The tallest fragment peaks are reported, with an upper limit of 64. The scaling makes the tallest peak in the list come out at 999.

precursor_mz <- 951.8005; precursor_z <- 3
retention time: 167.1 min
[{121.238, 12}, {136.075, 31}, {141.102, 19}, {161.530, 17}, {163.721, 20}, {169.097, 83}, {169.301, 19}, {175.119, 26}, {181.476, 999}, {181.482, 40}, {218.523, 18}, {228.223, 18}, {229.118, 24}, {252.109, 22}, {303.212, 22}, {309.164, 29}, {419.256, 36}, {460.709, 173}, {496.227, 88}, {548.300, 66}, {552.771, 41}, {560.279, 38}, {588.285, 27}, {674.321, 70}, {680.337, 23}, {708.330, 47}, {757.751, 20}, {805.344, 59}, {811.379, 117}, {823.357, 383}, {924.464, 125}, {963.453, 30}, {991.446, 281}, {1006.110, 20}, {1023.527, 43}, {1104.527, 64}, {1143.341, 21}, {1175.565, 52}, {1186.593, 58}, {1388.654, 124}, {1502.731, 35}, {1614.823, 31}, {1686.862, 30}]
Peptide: (tmtpro)-NEC(cam)DPALALLSDYVLHNSNTM(ox)R - 0.90
Modifications: a TMTpro tag on the N-terminus, carbamidomethylation on C3 and oxidation on M21 | Theoretical neutral mass: 2852.3758 Da | Intensity explained: 49% | Cleavages seen: 8 of 21 | Precursor neutral mass: 2852.380 Da
Fragment matches:
- 136.075: Y immonium
- 175.119: y1
- 419.256: b1
- 548.300: b2
- 560.279: y5-CH4SO
- 674.321: y6-CH4SO
- 680.337: a3
- 708.330: b3
- 805.344: b4-H2O
- 811.379: y7-CH4SO
- 823.357: b4
- 924.464: y8-CH4SO
- 963.453: a6
- 991.446: b6
- 1023.527: y9-CH4SO
- 1104.527: b7
- 1175.565: b8
- 1186.593: y10-CH4SO
- 1388.654: y12-CH4SO
- 1614.823: y14-CH4SO

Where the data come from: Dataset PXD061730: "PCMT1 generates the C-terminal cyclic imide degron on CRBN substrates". Organisms in this study: Homo sapiens and Mus musculus. Recorded for this sample: run type: fraction series; material: hippocampus; tmt channels: wild type and Crbn knockout mice (4 each); fraction: 4. Digest: trypsin. Instrument: Orbitrap Eclipse, HCD.